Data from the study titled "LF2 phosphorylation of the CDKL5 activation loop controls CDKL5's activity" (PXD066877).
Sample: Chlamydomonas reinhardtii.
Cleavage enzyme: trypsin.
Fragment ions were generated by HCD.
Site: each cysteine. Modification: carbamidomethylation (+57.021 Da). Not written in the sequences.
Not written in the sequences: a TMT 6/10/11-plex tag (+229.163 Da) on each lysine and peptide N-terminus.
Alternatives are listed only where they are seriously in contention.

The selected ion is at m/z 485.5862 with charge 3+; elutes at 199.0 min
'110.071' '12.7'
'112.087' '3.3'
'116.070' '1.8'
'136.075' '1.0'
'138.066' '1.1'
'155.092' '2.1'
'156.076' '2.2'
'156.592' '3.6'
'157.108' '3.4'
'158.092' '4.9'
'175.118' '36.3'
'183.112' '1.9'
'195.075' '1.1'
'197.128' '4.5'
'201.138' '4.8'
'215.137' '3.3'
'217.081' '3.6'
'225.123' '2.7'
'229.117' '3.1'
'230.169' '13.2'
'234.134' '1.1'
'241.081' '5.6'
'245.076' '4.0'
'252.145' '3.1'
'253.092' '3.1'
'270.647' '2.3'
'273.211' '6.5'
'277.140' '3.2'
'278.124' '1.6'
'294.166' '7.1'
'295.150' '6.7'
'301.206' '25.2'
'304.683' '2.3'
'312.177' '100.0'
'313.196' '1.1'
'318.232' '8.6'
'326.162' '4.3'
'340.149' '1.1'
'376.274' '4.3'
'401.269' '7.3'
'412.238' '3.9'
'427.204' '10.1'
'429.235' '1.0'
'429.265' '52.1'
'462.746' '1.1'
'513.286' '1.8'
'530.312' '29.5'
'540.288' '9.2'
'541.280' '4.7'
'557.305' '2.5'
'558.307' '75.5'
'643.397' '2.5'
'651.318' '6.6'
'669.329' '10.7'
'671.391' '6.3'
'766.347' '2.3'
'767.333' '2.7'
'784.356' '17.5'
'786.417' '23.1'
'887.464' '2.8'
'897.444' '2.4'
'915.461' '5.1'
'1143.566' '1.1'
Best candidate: AQELDELDHR
How sure: firm
PTMs: only the fixed ones | Elemental formula: C58[13C]4H100N17[15N]O22 | Monoisotopic mass: 1453.7364 Da | Matched intensity: 89% | Bond coverage: 9 of 9 | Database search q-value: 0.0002 | From protein: Uncharacterized protein (CHLRE_03g201200v5, A0A2K3DZF1) | Protein's organism: Chlamydomonas reinhardtii | Neutral mass: 1453.737 Da
Marked peaks: 312.18 = y2+ | 558.31 = b3+ | 429.27 = b2+ | 175.12 = y1+ | 530.31 = a3+ | 301.21 = b1+ | 786.42 = b5+ | 784.36 = y6+ | 230.17 = whole tag | 110.07 = imm H | 669.33 = y5+ | 427.20 = y3+ | 540.29 = y4+ | 401.27 = a2+ | 294.17 = y2-H2O+ | 295.15 = y2-NH3+ | 651.32 = y5-H2O+ | 273.21 = a1+ | 671.39 = b4+ | 915.46 = b6+ | 158.09 = y1-NH3+ | 541.28 = b3-NH3+ | 326.16 = y5-H2O++ | 245.08 = int. DE | 412.24 = b2-NH3+ | 156.59 = y2++ | 217.08 = int. DE-CO | 157.11 = y1-H2O+ | 112.09 = imm R-NH3 | 229.12 = int. LD | 253.09 = int. DH | 887.46 = a6+ | 767.33 = y6-NH3+ | 643.40 = a4+ | 897.44 = y7+ | 766.35 = y6-H2O+ | 270.65 = y4++ | 1143.57 = b8+